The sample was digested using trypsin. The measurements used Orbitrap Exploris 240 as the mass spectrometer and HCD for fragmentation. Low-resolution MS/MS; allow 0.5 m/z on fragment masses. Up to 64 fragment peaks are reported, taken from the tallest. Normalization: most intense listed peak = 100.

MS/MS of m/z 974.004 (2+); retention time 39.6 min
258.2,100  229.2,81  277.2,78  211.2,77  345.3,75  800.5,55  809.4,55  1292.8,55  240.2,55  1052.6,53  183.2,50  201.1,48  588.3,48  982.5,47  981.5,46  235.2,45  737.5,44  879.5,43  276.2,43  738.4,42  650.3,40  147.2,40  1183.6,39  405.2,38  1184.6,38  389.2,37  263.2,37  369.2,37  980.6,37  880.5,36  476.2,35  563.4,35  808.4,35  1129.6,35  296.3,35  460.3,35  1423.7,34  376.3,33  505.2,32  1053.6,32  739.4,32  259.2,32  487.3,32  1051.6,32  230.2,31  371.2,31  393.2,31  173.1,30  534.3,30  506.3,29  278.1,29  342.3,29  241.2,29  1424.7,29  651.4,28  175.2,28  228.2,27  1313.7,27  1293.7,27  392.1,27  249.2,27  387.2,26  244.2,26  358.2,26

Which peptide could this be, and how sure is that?
- LSLPLMYNNTPDKDGLR (0.99)

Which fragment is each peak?
y1: 175.2
y3: 345.3
y4: 460.3
y5: 588.3
y7: 800.5
y10: 1129.6
y11: 1292.8
y12: 1423.7
b2: 201.1
b2-H2O: 183.2
b3-H2O: 296.3
a2: 173.1
y11 13C: 1293.7
y12 13C: 1424.7

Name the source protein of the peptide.
3-hydroxyacyl-CoA dehydrogenase type-2 (725274, A0A7M7G1R7), residues 124 to 140.